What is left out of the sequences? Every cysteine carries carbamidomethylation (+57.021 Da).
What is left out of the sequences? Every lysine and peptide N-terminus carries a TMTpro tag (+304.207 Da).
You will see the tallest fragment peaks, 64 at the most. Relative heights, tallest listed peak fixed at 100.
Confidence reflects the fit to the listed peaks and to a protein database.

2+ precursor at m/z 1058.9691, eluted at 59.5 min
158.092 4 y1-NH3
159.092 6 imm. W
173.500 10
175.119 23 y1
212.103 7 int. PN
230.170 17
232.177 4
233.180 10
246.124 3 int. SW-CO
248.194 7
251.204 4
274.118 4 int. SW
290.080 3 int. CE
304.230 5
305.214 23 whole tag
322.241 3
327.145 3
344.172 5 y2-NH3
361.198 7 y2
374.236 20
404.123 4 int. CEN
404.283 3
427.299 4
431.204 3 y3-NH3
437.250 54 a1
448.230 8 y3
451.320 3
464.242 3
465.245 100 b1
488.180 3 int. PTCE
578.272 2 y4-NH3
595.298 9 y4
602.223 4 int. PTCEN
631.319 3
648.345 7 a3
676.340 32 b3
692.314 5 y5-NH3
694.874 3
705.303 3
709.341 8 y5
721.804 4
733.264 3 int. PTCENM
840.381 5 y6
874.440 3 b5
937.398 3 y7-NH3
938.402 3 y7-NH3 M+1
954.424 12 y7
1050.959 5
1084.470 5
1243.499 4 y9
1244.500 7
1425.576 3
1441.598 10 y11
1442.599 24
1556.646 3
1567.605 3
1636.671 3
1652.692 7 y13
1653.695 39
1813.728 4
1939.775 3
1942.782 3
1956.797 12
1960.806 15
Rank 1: CPNPTCENMNFSWR - near certain, 99%
Modified residues: only the fixed ones
Elemental formula: C83[13C]7H134N24[15N]2O27S3
Precursor mass error: -0.6 ppm
Share of listed intensity explained: 61%
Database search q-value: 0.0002
Stretches of unproven order: P2-N3, P4-T5, C6-E7

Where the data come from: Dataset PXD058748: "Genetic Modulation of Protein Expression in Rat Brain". The sample was prepared from Rattus norvegicus. Conditions of this sample: material: whole brain. The proteins had been digested by trypsin. Instrument: Orbitrap Fusion, HCD.